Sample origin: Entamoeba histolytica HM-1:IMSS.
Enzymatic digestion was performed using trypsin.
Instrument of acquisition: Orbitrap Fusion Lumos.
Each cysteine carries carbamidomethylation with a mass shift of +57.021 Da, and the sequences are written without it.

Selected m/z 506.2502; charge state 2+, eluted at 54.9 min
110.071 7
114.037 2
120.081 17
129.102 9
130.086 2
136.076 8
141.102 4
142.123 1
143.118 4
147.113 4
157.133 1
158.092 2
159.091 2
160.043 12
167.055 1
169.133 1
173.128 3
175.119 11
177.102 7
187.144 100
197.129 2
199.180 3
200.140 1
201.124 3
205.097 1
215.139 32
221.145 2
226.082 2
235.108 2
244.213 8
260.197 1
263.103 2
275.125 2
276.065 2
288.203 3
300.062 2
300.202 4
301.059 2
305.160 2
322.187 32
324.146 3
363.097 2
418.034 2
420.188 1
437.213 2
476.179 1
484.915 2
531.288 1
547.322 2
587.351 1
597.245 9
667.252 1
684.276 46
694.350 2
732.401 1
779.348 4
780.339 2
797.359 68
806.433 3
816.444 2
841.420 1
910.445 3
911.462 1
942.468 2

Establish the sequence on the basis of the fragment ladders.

The 2+ precursor ion, m/z 506.2502, has neutral mass 1010.486 Da.

From the C-terminus, the y series, with water plus one proton (19.018) as its origin:
y1 175.119: +156.101 = R
y2 322.187: +147.068 = F
y3 437.213: +115.026 = D
y4 597.245: +160.032 = C(+57.02)
y5 684.276: +87.031 = S
y6 797.359: +113.083 = L/I
y7 910.445: +113.086 = L/I
Last y ion to MH+: 101.05 = T

The peptide comes out as TLLSCDFR, calculated mass 1010.486 Da. Telling L from I takes more than these masses.

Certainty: near certain
Peak assignments: imm. F at 120.081; y1-NH3 at 158.092; internal-LS-CO at 173.128; y1 at 175.119; a2 at 187.144; b2-H2O at 197.129; internal-LS at 201.124; b2 at 215.139; internal-DF-CO at 235.108; internal-DF at 263.103; internal-CD at 276.065; y2-NH3 at 305.160; y2 at 322.187; internal-SCD at 363.097; y3-NH3 at 420.188; y3 at 437.213; internal-LSCD at 476.179; y4 at 597.245; y5-NH3 at 667.252; y5 at 684.276; y6-H2O at 779.348; y6-NH3 at 780.339; y6 at 797.359; y7 at 910.445